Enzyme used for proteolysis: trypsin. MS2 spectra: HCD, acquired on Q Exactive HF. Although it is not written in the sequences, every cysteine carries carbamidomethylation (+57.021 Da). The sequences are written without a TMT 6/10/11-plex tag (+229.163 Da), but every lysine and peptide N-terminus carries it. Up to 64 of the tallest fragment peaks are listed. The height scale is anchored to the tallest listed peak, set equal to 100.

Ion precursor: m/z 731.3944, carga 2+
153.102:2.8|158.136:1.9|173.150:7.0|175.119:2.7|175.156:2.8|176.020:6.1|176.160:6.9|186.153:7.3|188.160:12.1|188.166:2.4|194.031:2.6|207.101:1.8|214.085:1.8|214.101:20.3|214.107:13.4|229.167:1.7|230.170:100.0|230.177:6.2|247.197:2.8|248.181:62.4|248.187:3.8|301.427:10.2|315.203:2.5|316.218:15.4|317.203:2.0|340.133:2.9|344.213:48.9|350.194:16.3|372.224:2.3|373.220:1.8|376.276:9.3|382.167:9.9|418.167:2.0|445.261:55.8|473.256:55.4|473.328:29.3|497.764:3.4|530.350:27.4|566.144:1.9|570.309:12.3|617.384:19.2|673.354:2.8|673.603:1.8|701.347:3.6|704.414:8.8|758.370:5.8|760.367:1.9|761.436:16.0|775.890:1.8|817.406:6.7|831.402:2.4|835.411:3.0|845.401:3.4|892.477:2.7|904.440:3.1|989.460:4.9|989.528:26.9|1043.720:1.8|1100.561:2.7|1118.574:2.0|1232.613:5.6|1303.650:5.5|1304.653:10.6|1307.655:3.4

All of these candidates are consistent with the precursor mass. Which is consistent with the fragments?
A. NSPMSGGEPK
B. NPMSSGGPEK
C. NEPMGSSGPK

It is C, NEPMGSSGPK. Matched b and y ions stand at 5 for A, 3 for B and 16 for C.

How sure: near certain, 99%
What each peak is: y1+ at 376.276 | y2+ at 473.328 | y3+ at 530.350 | y4+ at 617.384 | y5+ at 704.414 | y6+ at 761.436 | y7+ at 892.477 | y8+ at 989.528 | y9+ at 1118.574 | b1+ at 344.213 | b2+ at 473.256 | b3+ at 570.309 | b4+ at 701.347 | b5+ at 758.370 | b6+ at 845.401 | b8+ at 989.460 | y9-H2O+ at 1100.561 | a1+ at 316.218 | a2+ at 445.261 | a4+ at 673.354 | a6+ at 817.406 | intact tag at 230.170